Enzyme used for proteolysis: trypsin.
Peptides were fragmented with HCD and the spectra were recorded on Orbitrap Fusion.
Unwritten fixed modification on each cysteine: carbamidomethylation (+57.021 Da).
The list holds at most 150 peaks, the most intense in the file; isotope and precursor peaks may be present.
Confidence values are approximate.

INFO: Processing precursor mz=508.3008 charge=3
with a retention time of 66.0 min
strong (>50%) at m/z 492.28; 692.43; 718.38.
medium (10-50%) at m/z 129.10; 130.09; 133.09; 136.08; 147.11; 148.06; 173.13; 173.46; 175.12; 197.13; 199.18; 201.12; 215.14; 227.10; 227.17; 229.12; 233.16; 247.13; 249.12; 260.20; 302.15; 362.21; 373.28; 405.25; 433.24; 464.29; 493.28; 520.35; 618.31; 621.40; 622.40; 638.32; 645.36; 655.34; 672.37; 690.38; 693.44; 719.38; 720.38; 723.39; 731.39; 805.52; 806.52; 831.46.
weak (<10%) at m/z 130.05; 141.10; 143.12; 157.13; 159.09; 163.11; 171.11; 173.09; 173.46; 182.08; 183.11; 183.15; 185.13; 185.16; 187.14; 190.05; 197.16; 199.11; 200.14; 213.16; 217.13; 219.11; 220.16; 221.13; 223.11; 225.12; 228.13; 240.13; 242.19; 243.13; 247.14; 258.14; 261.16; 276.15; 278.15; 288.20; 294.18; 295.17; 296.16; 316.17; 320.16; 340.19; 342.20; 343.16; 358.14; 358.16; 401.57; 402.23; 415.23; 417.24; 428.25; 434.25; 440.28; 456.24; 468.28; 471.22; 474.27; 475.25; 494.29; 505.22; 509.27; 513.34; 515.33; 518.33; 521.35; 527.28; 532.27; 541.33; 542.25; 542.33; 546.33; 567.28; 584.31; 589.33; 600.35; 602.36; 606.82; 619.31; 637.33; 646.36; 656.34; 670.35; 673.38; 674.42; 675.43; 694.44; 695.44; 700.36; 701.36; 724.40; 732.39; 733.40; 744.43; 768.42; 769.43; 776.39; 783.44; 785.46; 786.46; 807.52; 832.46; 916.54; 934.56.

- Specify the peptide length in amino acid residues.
  It contains 13 residues.

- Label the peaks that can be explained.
  129.10 (y1-H2O), 130.09 (y1-NH3), 136.08 (Y immonium), 147.11 (y1), 187.14 (y3++), 242.19 (b2), 260.20 (y2), 295.17 (b5++), 302.15 (internal ATF-H2O), 320.16 (internal ATF), 340.19 (internal PEL), 362.21 (internal TFI), 373.28 (y3), 433.24 (internal LATF), 434.25 (internal LATF M+1), 464.29 (a4), 474.27 (b4-H2O), 475.25 (b4-NH3), 492.28 (b4), 493.28 (b4 M+1), 494.29 (b4 M+2), 520.35 (y4), 521.35 (y4 M+1), 589.33 (b5), 621.40 (y5), 622.40 (y5 M+1), 674.42 (y6-H2O), 690.38 (a6), 692.43 (y6), 693.44 (y6 M+1), 694.44 (y6 M+2), 700.36 (b6-H2O), 718.38 (b6), 719.38 (b6 M+1), 720.38 (b6 M+2), 805.52 (y7), 806.52 (y7 M+1), 807.52 (y7 M+2), 831.46 (b7), 832.46 (b7 M+1), 916.54 (y8-H2O), 934.56 (y8)

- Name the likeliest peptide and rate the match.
  1. KLSYPELATFIIK: high, 99%
Further peaks fit a co-eluting peptide: QNDILAIVE (2+), giving 148.06 (y1), 247.13 (y2), 358.14 (b3), 471.22 (b4), 584.31 (b5), 655.34 (b6), 768.42 (b7)